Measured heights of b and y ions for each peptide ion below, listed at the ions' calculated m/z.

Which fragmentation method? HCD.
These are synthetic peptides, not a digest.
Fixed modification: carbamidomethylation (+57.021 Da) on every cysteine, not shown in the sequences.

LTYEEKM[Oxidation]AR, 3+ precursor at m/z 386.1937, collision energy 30
471.721 : 100% [y7²⁺]
779.372 : 96% [y6]
522.245 : 82% [y8²⁺]
650.329 : 78% [y5]
521.286 : 41% [y4]
393.191 : 31% [y3]
215.139 : 24% [b2]
175.119 : 22% [y1]
390.189 : 20% [y6²⁺]
246.156 : 18% [y2]
325.668 : 14% [y5²⁺]
261.147 : 6% [y4²⁺]
942.435 : 2% [y7]

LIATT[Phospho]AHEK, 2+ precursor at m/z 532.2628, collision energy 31
837.350 : 100% [y7]
227.175 : 50% [b2]
484.251 : 19% [y4]
413.214 : 17% [y3]
766.313 : 13% [y6]
419.179 : 10% [y7²⁺]
950.434 : 10% [y8]
475.721 : 9% [y8²⁺]
298.213 : 7% [b3]
147.113 : 5% [y1]
276.155 : 4% [y2]
383.660 : 3% [y6²⁺]
665.265 : 3% [y5]

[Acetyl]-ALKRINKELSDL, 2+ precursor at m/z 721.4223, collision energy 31
655.875 : 100% [b11²⁺]
554.846 : 88% [b9²⁺]
598.362 : 54% [b10²⁺]
498.303 : 38% [b8²⁺]
866.557 : 25% [b7]
995.600 : 25% [b8]
433.782 : 18% [b7²⁺]
738.462 : 16% [b6]
247.129 : 14% [y2]
511.335 : 11% [b4]
334.161 : 9% [y3]
1108.684 : 9% [b9]
704.383 : 7% [y6]
447.245 : 6% [y4]
624.419 : 6% [b5]
132.102 : 5% [y1]
608.356 : 4% [y10²⁺]
1087.611 : 4% [y9]
818.425 : 3% [y7]
227.139 : 2% [b2]
576.288 : 2% [y5]
1215.706 : 2% [y10]
931.509 : 1% [y8]

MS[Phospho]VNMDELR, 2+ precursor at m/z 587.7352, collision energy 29
777.356 : 100% [y6]
663.313 : 39% [y5]
532.273 : 36% [y4]
288.203 : 22% [y2]
417.246 : 18% [y3]
876.424 : 18% [y7]
175.119 : 11% [y1]
299.046 : 10% [b2]
1043.423 : 8% [y8]
389.182 : 6% [y6²⁺]
512.157 : 2% [b4]

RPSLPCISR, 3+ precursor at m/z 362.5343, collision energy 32
454.277 : 100% [b4]
535.266 : 91% [y4]
341.193 : 78% [b3]
375.235 : 62% [y3]
632.318 : 57% [y5]
262.151 : 38% [y2]
175.119 : 36% [y1]
254.161 : 34% [b2]
316.663 : 30% [y5²⁺]
711.361 : 5% [b6]
276.169 : 1% [b5²⁺]
551.330 : 1% [b5]

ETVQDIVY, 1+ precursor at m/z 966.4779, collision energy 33
573.251 : 100% [b5]
330.166 : 23% [b3]
231.098 : 22% [b2]
458.225 : 20% [b4]
686.336 : 15% [b6]
281.150 : 7% [y2]

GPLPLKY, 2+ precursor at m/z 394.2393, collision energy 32
155.081 : 100% [b2]
310.176 : 64% [y2]
520.313 : 57% [y4]
633.397 : 17% [y5]
423.260 : 10% [y3]
182.081 : 7% [y1]
268.166 : 7% [b3]
260.660 : 4% [y4²⁺]
365.218 : 3% [b4]
365.729 : 2% [y6²⁺]

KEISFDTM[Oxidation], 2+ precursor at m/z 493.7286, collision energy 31
166.053 : 100% [y1]
267.101 : 53% [y2]
720.356 : 27% [b6]
371.229 : 26% [b3]
458.261 : 15% [b4]
821.404 : 15% [b7]
258.145 : 14% [b2]
382.128 : 11% [y3]

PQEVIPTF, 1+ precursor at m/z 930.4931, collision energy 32
454.230 : 100% [b4]
355.161 : 59% [b3]
226.119 : 34% [b2]
567.314 : 21% [b5]
364.187 : 11% [y3]
477.271 : 5% [y4]
267.134 : 2% [y2]

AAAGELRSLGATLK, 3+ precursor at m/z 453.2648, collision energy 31
608.356 : 100% [y12²⁺]
572.838 : 39% [y11²⁺]
143.081 : 31% [b2]
643.875 : 27% [y13²⁺]
147.113 : 18% [y1]
479.806 : 13% [y9²⁺]
260.197 : 8% [y2]
544.327 : 4% [y10²⁺]
361.245 : 3% [y3]
489.303 : 3% [y5]
214.119 : 2% [b3]
689.419 : 1% [y7]

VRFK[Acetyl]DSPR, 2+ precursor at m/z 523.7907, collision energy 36
688.378 : 100% [b5]
359.204 : 97% [y3]
791.405 : 43% [y6]
175.119 : 34% [y1]
775.410 : 26% [b6]
644.336 : 13% [y5]
272.172 : 11% [y2]
474.231 : 11% [y4]
256.177 : 8% [b2]
573.351 : 7% [b4]
396.206 : 5% [y6²⁺]
872.462 : 4% [b7]
403.245 : 3% [b3]

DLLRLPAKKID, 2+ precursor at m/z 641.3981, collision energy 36
907.572 : 100% [b8]
574.879 : 70% [b10²⁺]
518.337 : 45% [b9²⁺]
779.477 : 36% [b7]
375.224 : 24% [y3]
498.303 : 21% [b4]
611.388 : 16% [b5]
1035.667 : 13% [b9]
247.129 : 12% [y2]
229.118 : 8% [b2]
583.885 : 8% [y10²⁺]
503.319 : 3% [y4]
671.409 : 3% [y6]
342.202 : 2% [b3]
454.290 : 2% [b8²⁺]
527.343 : 2% [y9²⁺]
708.440 : 2% [b6]
784.493 : 2% [y7]
1053.678 : 2% [y9]
940.594 : 1% [y8]